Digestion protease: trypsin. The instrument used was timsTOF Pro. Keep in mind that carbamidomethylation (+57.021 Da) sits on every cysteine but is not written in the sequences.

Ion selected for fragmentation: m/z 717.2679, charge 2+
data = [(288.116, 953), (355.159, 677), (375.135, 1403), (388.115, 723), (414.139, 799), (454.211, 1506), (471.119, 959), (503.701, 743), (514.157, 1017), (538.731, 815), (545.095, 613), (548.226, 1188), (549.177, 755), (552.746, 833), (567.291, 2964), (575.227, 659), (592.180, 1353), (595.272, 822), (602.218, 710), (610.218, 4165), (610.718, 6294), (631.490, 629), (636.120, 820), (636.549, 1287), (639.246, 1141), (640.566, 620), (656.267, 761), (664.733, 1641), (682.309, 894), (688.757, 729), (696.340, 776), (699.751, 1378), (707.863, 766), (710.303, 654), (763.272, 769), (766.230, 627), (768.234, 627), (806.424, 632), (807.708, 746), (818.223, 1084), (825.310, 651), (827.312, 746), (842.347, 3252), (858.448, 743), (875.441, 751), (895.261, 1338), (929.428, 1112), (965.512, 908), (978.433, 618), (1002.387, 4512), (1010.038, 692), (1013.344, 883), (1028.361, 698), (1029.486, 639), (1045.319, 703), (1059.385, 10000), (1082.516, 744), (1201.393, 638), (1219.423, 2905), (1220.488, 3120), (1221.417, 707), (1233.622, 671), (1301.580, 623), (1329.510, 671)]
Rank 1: DVCGCCDLCFK, 0.99
Mods: only the fixed ones | Molecular formula: C56H88N16O20S4 | Mass error: -2.2 ppm | Matched intensity: 42% | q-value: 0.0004 | Residues whose order the peaks leave open: D1-V2, C9-K11
Interpreted peaks: 454.211: y3 +CFK, 567.291: y4 +L, 682.309: y5 +D, 842.347: y6 +C, 1002.387: y7 +C, 1059.385: y8 +G, 1219.423: y9 +C, 610.218: y9^2, 375.135: b3 +DVC, 592.180: b5 +GC, 825.310: y6-NH3, 1201.393: y9-H2O, 414.139: b4-H2O, 549.177: int(CCDL)